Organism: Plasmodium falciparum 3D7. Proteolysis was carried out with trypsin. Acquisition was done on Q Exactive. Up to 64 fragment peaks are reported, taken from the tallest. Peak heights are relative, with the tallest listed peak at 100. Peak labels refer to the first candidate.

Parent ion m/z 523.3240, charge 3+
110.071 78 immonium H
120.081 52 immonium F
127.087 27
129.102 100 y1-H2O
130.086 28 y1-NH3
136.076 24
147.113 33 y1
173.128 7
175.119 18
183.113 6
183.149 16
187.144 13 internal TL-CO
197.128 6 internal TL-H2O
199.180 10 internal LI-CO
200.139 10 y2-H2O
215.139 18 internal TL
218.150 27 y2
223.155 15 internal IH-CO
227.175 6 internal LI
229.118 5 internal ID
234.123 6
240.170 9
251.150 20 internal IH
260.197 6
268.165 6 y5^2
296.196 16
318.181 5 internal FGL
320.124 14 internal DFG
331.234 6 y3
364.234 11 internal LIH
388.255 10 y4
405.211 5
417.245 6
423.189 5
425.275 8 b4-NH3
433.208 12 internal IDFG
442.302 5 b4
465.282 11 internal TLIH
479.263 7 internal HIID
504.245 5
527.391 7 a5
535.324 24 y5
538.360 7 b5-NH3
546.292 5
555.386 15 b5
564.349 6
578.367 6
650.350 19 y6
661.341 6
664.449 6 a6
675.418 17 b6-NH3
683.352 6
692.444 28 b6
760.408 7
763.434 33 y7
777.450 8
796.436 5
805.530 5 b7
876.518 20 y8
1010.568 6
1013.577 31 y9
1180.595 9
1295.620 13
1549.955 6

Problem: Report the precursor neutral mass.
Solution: Take the m/z, subtract 1.00728, multiply what remains by 3, and you get 1566.950 Da.

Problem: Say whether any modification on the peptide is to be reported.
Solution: Modifications to report: none.

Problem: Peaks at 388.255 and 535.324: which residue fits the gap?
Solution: Observed 147.069, residue mass 147.068, matched to phenylalanine (F).

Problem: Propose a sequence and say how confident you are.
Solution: KVTLIHIIDFGLAK
Certainty: very high, 99%
Competing matches: none in contention